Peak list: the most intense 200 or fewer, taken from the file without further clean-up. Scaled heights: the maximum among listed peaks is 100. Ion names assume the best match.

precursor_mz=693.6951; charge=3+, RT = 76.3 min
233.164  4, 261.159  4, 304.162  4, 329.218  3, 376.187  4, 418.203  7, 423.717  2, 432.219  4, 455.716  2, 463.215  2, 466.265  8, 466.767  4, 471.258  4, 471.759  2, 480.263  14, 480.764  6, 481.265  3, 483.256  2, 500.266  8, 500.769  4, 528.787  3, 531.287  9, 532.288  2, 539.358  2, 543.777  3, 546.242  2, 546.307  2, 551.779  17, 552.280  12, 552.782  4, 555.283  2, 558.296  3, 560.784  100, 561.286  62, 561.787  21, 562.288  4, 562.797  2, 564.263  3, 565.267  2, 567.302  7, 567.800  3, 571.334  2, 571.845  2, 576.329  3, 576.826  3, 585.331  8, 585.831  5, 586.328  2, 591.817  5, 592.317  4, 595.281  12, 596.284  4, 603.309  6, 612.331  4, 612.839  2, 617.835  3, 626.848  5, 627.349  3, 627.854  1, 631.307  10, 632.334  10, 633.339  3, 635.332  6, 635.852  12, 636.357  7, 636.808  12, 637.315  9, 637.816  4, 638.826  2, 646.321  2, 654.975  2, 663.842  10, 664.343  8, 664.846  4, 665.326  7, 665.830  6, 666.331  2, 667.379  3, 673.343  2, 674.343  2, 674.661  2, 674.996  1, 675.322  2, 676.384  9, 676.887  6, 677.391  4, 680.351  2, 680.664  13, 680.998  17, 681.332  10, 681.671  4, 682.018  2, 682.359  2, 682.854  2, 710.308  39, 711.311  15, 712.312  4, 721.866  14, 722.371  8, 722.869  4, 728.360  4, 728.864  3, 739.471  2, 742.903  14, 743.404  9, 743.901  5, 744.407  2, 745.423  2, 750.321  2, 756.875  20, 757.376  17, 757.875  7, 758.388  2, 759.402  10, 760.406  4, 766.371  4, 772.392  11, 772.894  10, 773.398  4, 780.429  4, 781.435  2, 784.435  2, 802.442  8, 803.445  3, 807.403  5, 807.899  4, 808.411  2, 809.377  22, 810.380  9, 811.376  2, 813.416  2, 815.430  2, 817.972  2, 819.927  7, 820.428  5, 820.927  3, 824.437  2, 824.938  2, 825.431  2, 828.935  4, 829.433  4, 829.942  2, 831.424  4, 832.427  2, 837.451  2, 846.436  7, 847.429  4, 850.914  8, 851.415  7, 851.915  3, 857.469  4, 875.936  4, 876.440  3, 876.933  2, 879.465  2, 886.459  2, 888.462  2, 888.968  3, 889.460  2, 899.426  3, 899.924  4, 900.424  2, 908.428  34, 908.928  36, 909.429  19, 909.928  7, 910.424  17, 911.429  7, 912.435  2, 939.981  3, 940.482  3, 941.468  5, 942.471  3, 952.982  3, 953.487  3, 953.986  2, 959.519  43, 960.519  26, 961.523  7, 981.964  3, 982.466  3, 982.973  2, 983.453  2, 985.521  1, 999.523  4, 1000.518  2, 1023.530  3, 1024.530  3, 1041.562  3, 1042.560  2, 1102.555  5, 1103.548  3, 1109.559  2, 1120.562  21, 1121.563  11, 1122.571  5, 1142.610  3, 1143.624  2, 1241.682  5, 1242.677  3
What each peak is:
internal-FL-CO: 233.164
internal-FL: 261.159
y2: 304.162
b3: 329.218
internal-DFL: 376.187
b8 2+: 423.717
y3: 432.219
y7 2+: 455.716
b5-NH3: 466.265
b9-H2O 2+: 471.258
b9-H2O 2+ isotope: 471.759
b9 2+: 480.263
b9 2+ isotope: 480.764
b9 2+ 2nd isotope: 481.265
b10 2+: 528.787
y9-H2O 2+: 551.779
y9-H2O 2+ isotope: 552.280
y9-H2O 2+ 2nd isotope: 552.782
y9 2+: 560.784
y9 2+ isotope: 561.286
y9 2+ 2nd isotope: 561.787
y9 2+ 3rd isotope: 562.288
b11-H2O 2+: 576.329
b11-H2O 2+ isotope: 576.826
b11 2+: 585.331
b11 2+ isotope: 585.831
b11 2+ 2nd isotope: 586.328
y4: 595.281
y4 isotope: 596.284
b12-H2O 2+: 626.848
b12-H2O 2+ isotope: 627.349
b12-H2O 2+ 2nd isotope: 627.854
internal-PGTDFL: 631.307
b12 2+: 635.852
b12 2+ isotope: 636.357
b13-H2O 2+: 676.384
b13-H2O 2+ isotope: 676.887
b13-H2O 2+ 2nd isotope: 677.391
y5: 710.308
y5 isotope: 711.311
y5 2nd isotope: 712.312
b14 2+: 742.903
b14 2+ isotope: 743.404
b14 2+ 2nd isotope: 743.901
b14 2+ 3rd isotope: 744.407
y6: 809.377
y6 isotope: 810.380
y6 2nd isotope: 811.376
b15-H2O 2+: 815.430
b15 2+: 824.437
b15 2+ isotope: 824.938
b8: 846.436
y15 2+: 875.936
y15 2+ isotope: 876.440
b16-H2O 2+: 879.465
b16 2+: 888.462
b16 2+ isotope: 888.968
y16 2+: 939.981
y16 2+ isotope: 940.482
b17 2+: 952.982
b17 2+ isotope: 953.487
b17 2+ 2nd isotope: 953.986
b9: 959.519
b9 isotope: 960.519
b9 2nd isotope: 961.523
y9-H2O: 1102.555
y9: 1120.562
y9 isotope: 1121.563
y9 2nd isotope: 1122.571
Potential peptides:
1. TVKPGTDFLPLTVDYQER, probability 99%
Chemical formula: C94H147N23O30
Precursor mass error: -2.4 ppm
Share of listed intensity explained: 50%
Bond coverage: 12 of 17
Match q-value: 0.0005

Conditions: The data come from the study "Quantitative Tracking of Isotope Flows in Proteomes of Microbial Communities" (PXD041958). The sample: organism: acid mine drainage microbial community; material: biofilm; time: time point 0; setting: laboratory bioreactor, 40 °C, aerobic. Digestion was done with trypsin. Run on LTQ Orbitrap Velos, fragmented with CID.